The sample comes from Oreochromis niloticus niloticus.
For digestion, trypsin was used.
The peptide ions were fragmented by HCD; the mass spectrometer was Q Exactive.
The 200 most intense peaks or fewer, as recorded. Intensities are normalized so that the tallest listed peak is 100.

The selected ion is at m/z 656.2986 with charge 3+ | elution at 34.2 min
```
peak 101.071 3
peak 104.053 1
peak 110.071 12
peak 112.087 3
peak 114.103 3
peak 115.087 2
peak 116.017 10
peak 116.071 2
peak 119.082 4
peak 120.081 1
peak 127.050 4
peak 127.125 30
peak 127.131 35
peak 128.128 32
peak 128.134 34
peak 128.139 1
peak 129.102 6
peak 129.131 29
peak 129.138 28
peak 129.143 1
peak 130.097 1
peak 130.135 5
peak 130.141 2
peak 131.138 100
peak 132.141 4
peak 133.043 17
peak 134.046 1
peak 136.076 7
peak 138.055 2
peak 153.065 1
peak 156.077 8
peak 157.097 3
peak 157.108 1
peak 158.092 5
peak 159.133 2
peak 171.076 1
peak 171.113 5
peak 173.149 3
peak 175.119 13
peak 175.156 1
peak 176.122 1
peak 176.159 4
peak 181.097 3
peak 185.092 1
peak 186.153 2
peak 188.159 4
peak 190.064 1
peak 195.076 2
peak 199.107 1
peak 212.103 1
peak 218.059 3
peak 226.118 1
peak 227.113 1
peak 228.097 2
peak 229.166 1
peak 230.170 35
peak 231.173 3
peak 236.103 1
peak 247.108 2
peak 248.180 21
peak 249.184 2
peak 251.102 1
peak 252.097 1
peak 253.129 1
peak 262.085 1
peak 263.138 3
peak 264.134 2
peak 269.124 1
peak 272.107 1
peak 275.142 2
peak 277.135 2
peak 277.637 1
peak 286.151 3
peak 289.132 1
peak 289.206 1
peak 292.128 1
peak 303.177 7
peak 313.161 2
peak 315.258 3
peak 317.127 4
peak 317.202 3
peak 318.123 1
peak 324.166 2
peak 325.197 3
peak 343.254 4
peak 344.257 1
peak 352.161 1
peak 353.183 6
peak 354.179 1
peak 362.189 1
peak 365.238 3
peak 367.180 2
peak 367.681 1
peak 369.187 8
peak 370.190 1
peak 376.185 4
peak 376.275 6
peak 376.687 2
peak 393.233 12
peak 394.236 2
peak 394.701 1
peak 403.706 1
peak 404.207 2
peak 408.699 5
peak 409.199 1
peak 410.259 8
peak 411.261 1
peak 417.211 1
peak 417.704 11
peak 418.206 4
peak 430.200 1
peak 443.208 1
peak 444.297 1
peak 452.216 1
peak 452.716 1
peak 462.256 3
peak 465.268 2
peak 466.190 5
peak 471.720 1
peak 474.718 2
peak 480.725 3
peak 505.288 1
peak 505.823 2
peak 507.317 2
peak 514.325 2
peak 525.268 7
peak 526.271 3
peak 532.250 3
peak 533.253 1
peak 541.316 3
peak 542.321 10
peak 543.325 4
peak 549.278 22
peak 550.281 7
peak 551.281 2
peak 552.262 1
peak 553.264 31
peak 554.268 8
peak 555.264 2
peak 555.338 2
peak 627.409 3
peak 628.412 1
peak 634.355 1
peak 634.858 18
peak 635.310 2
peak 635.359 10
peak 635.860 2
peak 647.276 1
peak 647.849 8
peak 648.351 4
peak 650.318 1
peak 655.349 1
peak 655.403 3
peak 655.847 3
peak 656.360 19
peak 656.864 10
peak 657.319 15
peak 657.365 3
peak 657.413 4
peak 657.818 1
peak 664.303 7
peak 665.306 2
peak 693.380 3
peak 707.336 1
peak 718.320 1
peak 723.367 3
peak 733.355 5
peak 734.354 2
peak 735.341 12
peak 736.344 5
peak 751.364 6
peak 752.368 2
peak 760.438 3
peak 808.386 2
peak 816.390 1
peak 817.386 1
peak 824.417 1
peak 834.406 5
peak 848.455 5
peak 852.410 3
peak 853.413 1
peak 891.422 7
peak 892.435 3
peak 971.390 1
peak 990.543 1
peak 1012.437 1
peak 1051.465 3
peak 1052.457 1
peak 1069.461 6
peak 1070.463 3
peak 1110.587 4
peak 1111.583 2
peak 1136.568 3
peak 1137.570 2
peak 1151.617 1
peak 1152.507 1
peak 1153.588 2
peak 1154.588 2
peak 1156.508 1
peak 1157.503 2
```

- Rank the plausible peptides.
  [TMT6plex]-YC[Carbamidomethyl]PTTC[Carbamidomethyl]GVADYM[Oxidation]QR - very likely

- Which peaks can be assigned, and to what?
  Imm-Q at 101.071 | Imm-M at 104.053 | Imm-R-17 at 112.087 | reporter ion at 127.125 | reporter ion at 127.131 | reporter ion at 128.128 | reporter ion at 128.134 | reporter ion at 128.139 | reporter ion at 129.131 | reporter ion at 129.138 | reporter ion at 129.143 | reporter ion at 130.135 | reporter ion at 130.141 | reporter ion at 131.138 | reporter ion isotope at 132.141 | Imm-C(cam) at 133.043 | Imm-C(cam) isotope at 134.046 | Imm-Y at 136.076 | y1-18 at 157.108 | y1-17 at 158.092 | y1 at 175.119 | y1 isotope at 176.122 | whole tag at 230.170 | whole tag isotope at 231.173 | y2-17 at 286.151 | y2 at 303.177 | int. C[Carbamidomethyl]GV at 317.127 | a1 at 365.238 | b1 at 393.233 | b1 isotope at 394.236 | a2 at 525.268 | a2 isotope at 526.271 | y4-64 at 549.278 | y4-64 isotope at 550.281 | y4-64 2nd isotope at 551.281 | b2 at 553.264 | b2 isotope at 554.268 | b3 at 650.318 | y5-64 at 664.303 | y5-64 isotope at 665.306 | a4 at 723.367 | b4-18 at 733.355 | b4-18 isotope at 734.354 | y6-64 at 735.341 | y6-64 isotope at 736.344 | b4 at 751.364 | b4 isotope at 752.368 | a5 at 824.417 | b5-18 at 834.406 | b5 at 852.410 | b5 isotope at 853.413 | b6 at 1012.437 | y9-64 at 1051.465 | b7 at 1069.461 | b7 isotope at 1070.463 | y10-64 at 1152.507

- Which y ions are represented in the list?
  y1 and y2.

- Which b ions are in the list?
  b1, b2, b3, b4, b5, b6 and b7.